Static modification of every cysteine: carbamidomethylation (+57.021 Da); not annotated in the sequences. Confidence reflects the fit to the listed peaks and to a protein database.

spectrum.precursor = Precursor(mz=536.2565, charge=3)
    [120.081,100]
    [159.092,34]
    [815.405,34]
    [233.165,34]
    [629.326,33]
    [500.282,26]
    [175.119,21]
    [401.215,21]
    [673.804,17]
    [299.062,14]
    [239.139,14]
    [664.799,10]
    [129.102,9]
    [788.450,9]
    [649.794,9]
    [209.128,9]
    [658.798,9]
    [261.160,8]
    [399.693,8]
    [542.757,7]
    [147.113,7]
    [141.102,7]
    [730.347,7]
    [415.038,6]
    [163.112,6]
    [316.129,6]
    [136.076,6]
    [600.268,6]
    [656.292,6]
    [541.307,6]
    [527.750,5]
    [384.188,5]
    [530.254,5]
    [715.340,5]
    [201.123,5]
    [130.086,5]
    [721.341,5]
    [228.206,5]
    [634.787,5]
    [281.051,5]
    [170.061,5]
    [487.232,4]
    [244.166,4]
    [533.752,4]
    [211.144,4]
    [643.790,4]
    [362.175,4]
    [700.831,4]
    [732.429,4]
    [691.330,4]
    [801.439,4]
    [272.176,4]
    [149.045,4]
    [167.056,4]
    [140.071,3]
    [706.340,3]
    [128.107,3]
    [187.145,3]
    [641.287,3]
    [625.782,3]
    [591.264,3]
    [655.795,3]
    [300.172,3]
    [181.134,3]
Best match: unknown

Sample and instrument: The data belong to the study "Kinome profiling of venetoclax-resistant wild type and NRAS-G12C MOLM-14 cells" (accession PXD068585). The sample derives from Homo sapiens. Conditions of this sample: strain: MOLM-14; material: cells; genotype: NRAS G12C; extract: multiplexed kinase inhibitor bead enrichment. The protease here was trypsin. Which instrument and fragmentation? Q Exactive HF and HCD.